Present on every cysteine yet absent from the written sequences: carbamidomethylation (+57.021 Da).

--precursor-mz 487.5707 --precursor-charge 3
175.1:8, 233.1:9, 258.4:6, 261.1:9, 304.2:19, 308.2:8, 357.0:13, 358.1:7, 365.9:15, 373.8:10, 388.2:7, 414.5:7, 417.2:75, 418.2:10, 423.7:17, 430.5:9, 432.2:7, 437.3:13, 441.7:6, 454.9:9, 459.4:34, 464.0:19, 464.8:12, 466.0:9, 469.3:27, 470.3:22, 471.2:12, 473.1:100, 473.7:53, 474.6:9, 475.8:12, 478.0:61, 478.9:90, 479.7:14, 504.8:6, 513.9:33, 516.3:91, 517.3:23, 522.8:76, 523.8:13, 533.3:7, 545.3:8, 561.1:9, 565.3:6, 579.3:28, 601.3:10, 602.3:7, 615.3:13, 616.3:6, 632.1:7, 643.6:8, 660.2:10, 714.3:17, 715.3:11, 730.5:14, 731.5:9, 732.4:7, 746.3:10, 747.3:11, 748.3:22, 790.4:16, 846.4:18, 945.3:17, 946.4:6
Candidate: ARDGDSEDVVLER
Confidence in the match: secure
Next best: -
Mods: none; Monoisotopic mass: 1459.6903 Da; Intensity explained: 47%; Measured neutral mass: 1459.690 Da; Peptide ends: one end was not made by the enzyme
Identified fragments: {"y(1) +R": 175.1, "y(2) +E": 304.2, "y(3) +L": 417.2, "y(4) +V": 516.3, "y(5) +V": 615.3, "y(5)(2+)": 308.2, "y(6) +D": 730.5, "y(6)(2+)": 365.9, "y(7)(2+) +E": 430.5, "b(8)": 846.4, "b(8)(2+)": 423.7, "b(9) +V": 945.3, "b(9)(2+)": 473.1, "b(10)(2+) +V": 522.8, "b(11)(2+) +L": 579.3, "b(12)(2+) +E": 643.6, "b(8)-H2O(2+)": 414.5, "b(10)-H2O(2+)": 513.9, "y(3) isotope": 418.2, "y(4) isotope": 517.3, "y(5) isotope": 616.3}

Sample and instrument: Source species: Ceratopteris richardii. Experimental condition: run type: fraction series; material: frond extract; extract: native extract, size exclusion chromatography. Digested with trypsin. Instrument = Orbitrap Fusion. Fragment m/z values are accurate only to about 0.5.